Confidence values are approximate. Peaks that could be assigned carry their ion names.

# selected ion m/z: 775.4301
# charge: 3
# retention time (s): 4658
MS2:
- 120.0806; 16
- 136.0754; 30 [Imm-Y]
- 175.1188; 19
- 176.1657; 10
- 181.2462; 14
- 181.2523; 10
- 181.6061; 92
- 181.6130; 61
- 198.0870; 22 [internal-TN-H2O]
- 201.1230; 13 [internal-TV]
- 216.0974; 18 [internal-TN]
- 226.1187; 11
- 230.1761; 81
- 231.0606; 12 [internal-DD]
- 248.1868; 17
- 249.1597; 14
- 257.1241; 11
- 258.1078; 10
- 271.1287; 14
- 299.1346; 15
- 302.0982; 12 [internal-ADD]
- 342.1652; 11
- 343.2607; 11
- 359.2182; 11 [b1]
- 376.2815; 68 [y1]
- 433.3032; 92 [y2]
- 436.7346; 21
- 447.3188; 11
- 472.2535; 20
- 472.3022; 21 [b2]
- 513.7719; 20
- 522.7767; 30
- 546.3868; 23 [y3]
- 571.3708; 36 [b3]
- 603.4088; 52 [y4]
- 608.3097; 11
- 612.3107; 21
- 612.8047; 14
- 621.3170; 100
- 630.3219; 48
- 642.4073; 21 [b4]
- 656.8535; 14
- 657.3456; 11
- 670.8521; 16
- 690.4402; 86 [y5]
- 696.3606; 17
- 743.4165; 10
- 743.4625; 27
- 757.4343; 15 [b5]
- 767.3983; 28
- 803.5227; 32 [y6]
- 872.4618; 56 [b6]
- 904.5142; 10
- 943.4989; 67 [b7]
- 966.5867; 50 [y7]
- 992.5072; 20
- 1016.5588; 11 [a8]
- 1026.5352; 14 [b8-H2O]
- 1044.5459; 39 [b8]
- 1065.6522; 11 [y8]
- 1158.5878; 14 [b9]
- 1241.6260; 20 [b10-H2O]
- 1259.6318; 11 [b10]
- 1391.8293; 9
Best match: (tmt)-ELVADDATNTVYISGIGK(tmt)
How sure: 0.99
Also possible: none found
Mods: a TMT 6/10/11-plex tag on the N-terminus and a TMT 6/10/11-plex tag on K18 | Source protein: Uncharacterized protein YncE (yncE, Q8X9X2) | Residues: 145-162 | Protein's organism: Escherichia coli | Neutral mass: 2323.268 Da

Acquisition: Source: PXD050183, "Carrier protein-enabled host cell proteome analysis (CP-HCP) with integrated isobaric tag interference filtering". Organism(s): Escherichia coli. Recorded for this sample: strain: DH5-alpha; material: cell lysate digest; medium: LB broth. Digest: trypsin. Instrument: Orbitrap Fusion (fragmentation by HCD).